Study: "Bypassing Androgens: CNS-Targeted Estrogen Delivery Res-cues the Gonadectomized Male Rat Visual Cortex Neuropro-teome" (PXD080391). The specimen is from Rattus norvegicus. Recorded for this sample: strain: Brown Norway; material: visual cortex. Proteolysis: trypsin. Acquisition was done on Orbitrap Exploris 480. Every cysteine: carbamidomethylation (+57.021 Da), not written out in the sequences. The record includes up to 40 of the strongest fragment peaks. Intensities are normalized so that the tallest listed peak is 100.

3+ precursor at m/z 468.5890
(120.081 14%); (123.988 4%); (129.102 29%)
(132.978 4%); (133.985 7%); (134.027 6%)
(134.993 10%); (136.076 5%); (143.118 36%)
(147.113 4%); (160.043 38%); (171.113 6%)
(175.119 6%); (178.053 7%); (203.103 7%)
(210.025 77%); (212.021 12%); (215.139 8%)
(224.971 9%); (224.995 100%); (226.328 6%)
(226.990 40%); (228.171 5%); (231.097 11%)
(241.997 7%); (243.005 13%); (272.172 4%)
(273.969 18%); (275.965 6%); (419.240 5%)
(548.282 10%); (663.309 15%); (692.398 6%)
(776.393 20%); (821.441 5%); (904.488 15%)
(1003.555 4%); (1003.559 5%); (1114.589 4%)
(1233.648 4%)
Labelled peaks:
  175.119 y1 +R
  272.172 y2 +P
  419.240 y3 +F
  548.282 y4 +E
  663.309 y5 +D
  776.393 y6 +I
  904.488 y7 +K
  1003.555 y8 +V
  1233.648 y10 +TE
  171.113 b2 +GL
  143.118 a2
  120.081 F immonium
Peptide matches:
1) GLTEVKIDEFPR (confidence 0.99)
Monoisotopic mass: 1402.7456 Da
Matched intensity: 24%
Bonds covered: 9 of 11
Neutral mass: 1402.745 Da